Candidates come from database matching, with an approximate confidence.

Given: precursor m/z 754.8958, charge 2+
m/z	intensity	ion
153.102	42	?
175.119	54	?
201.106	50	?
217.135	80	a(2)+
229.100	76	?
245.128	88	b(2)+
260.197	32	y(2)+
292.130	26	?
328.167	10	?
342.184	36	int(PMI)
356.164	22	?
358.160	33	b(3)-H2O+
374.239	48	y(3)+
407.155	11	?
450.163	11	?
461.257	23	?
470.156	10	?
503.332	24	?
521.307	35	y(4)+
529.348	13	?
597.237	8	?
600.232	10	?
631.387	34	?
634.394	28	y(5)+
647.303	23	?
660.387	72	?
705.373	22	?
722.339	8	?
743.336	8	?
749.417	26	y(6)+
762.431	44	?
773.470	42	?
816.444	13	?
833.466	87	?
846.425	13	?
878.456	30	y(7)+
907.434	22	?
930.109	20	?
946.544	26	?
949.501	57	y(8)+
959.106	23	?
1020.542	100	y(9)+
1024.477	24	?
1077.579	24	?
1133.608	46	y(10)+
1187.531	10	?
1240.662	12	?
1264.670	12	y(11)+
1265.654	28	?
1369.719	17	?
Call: FPMIAAEDLFNLK
Certainty: 0.99
Modifications: none | Chemical formula: C71H109N15O19S | Theoretical neutral mass: 1507.7745 Da | Mass error: +1.7 ppm | Matched intensity: 40% | Backbone bonds with an ion: 10 of 12 | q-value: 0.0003 | Precursor neutral mass: 1507.777 Da

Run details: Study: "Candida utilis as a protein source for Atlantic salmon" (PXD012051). The specimen is from Salmo salar. Sample details: material: blood plasma. The peptides result from digestion with trypsin. Measured on Q Exactive.